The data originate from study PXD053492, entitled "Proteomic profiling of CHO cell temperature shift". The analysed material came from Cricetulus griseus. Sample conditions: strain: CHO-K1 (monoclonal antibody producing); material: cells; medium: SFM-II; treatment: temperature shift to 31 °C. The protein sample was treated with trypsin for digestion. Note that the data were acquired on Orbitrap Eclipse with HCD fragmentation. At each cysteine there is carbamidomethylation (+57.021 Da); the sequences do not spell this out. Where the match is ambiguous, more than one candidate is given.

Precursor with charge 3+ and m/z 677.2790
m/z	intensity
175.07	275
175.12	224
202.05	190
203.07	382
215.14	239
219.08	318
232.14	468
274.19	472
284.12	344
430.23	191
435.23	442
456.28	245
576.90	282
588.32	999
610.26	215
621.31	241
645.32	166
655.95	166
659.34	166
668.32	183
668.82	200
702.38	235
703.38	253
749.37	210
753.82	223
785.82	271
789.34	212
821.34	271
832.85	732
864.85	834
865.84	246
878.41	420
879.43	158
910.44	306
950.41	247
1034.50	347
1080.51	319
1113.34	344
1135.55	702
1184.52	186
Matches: {"DSVSAAW[Dioxidation]HTYDM[Oxidation]DRDGR": "35%"}
Measured neutral mass: 2028.815 Da
Ions assigned:
175.07	275	a2
175.12	224	y1
202.05	190	unassigned
203.07	382	b2
215.14	239	unassigned
219.08	318	unassigned
232.14	468	y2
274.19	472	unassigned
284.12	344	b3-H2O
430.23	191	unassigned
435.23	442	unassigned
456.28	245	unassigned
576.90	282	unassigned
588.32	999	unassigned
610.26	215	unassigned
621.31	241	unassigned
645.32	166	unassigned
655.95	166	unassigned
659.34	166	unassigned
668.32	183	unassigned
668.82	200	unassigned
702.38	235	unassigned
703.38	253	unassigned
749.37	210	unassigned
753.82	223	y12-CH4SO^2
785.82	271	y12^2
789.34	212	y13-CH4SO^2
821.34	271	y13^2
832.85	732	y14-CH4SO^2
864.85	834	y14^2
865.84	246	unassigned
878.41	420	unassigned
879.43	158	unassigned
910.44	306	unassigned
950.41	247	unassigned
1034.50	347	unassigned
1080.51	319	unassigned
1113.34	344	unassigned
1135.55	702	unassigned
1184.52	186	unassigned